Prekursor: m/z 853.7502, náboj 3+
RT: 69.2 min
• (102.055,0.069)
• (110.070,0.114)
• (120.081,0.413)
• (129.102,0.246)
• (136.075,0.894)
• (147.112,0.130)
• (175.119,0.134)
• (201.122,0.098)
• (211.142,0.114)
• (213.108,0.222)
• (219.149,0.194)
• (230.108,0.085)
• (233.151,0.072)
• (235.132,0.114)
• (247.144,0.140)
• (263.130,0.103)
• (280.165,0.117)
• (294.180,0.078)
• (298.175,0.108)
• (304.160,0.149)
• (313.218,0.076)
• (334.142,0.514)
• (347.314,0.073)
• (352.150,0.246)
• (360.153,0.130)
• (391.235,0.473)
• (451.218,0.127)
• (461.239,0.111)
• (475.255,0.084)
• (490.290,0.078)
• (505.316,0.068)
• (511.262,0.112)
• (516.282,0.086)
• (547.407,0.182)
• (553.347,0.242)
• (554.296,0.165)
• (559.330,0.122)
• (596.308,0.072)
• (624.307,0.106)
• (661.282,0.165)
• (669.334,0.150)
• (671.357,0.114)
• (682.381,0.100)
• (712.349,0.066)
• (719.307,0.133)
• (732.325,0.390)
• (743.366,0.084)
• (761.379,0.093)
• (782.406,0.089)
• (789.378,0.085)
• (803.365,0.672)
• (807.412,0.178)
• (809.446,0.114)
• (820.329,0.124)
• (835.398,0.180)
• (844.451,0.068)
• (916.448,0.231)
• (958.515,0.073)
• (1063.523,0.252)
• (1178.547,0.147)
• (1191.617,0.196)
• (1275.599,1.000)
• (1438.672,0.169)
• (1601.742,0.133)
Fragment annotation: y11 (1275.599), imm Y (136.075), y7 (803.365), b3-H2O (334.142), imm F (120.081), y6 (732.325), y9 (1063.523), b3 (352.150), y8 (916.448), y12 (1438.672), y5 (661.282), y2 (304.160), y10 (1178.547), y1 (175.119), y13 (1601.742), int(PDF) (360.153), b4 (451.218), int(LPS-H2O) (280.165), int(TYVP) (461.239), int(LPS) (298.175), int(PSIYY) (624.307), int(SI) (201.122), b9 (958.515), imm E (102.055)
Candidates: {"STYVPLPSIYYPDFIAANQDER": 0.99}
Formula: C118H171N27O37 | Mass error: -1.6 ppm | Matched intensity: 55% | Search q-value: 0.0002 | Neutral mass: 2558.229 Da | Cleavage: one end was not made by the enzyme | Residues the ladder does not order: S1-Y3, P5-I9, N18-D20

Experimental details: Protein cleavage by trypsin.